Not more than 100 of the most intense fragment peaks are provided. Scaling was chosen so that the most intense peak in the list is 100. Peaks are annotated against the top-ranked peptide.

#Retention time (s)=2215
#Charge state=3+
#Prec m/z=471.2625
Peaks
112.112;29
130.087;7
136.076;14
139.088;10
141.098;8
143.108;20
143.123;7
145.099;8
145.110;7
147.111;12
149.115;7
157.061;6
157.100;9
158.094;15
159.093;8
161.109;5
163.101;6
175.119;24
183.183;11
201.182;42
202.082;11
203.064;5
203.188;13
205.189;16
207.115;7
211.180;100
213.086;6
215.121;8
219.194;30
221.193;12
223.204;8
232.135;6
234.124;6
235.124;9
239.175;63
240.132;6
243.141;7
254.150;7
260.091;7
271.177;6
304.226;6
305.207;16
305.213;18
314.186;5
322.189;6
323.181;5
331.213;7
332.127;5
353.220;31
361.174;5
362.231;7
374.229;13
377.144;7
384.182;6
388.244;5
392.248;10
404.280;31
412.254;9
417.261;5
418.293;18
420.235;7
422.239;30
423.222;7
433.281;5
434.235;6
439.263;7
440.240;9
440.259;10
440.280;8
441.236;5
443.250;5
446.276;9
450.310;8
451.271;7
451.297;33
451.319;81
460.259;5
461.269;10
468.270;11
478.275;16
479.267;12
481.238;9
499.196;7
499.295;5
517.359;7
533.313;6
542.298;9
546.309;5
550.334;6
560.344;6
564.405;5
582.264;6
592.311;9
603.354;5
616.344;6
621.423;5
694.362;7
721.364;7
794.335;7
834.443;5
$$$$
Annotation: {"y1": 175.119, "y3": 331.213, "y4": 478.275, "y5": 592.311, "y6": 721.364, "y7": 834.443, "b1": 392.248, "b2": 479.267, "y1-NH3": 158.094, "y3-NH3": 314.186, "b2-H2O": 461.269, "b3-H2O": 560.344, "whole tag": 305.213}
ID: [+304.2054]-SSVLENFVGR - probable, 90%
Formula: C55[13C]7H102N17[15N]O19 | Explained intensity: 12% | Cleavages seen: 8 of 9 | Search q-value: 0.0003 | Order taken from the database: V8-G9

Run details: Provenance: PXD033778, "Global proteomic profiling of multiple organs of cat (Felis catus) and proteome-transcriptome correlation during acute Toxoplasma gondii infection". Sample organism: Felis catus. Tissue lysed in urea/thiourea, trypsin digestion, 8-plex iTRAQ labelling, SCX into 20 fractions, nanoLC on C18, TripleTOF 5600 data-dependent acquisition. Sample details: time: 7 days post-infection. Digestion was done with trypsin. What were the spectra measured on? TripleTOF 5600.